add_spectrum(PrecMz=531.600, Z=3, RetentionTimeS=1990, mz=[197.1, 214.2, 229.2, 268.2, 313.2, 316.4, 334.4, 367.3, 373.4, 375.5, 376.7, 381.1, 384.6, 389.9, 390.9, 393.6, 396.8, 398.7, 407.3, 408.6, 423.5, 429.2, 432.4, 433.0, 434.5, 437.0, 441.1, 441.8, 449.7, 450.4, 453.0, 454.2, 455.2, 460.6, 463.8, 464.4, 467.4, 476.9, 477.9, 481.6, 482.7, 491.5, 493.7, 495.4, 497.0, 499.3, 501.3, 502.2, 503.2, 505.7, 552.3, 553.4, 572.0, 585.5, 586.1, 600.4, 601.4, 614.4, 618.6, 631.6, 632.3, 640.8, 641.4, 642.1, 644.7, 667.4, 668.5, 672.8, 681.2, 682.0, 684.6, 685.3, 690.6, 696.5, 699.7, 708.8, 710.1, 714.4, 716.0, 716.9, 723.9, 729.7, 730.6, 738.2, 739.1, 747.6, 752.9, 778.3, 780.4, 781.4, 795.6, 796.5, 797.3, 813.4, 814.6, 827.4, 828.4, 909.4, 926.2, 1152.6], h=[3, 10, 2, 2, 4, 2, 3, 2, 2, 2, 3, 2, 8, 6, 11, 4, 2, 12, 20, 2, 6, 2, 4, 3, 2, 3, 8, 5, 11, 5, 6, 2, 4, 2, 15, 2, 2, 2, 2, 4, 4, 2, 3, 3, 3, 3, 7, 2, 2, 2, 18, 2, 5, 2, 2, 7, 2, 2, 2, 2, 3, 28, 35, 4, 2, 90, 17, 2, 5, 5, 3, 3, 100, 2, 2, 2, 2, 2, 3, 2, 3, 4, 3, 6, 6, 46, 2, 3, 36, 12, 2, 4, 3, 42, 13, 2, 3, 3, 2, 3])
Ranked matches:
  VNVKNEEIDEM[+31.9898]IK: 90%
Calculated mass: 1591.7763 Da
Matched intensity: 59%
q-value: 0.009
Taxon: Mus musculus
Precursor neutral mass: 1591.778 Da
Order taken from the database: N5-E7, E10-K13
Ions assigned:
214.2 b2
313.2 b3
390.9 y6^2
407.3 b7^2
441.1 b4
463.8 b8^2
552.3 y4
553.4 y4 isotope
640.8 y10^2
667.4 y5 or b11^2
690.6 y11^2
747.6 y12^2
780.4 y6
781.4 y6 isotope
813.4 b7
814.6 b7 isotope

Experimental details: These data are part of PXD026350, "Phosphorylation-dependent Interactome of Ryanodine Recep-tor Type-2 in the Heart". Species: Mus musculus. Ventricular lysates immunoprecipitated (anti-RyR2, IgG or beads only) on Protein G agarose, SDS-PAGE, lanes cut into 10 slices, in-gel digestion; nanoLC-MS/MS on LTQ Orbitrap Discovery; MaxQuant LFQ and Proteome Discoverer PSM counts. Sample details: material: heart ventricle lysate; treatment: no antibody (beads only). The peptides come from proteins digested with trypsin. Mass spectrometer: LTQ Orbitrap Discovery. Fragmentation method: CID. The fragment scans are low resolution (about ±0.5 m/z).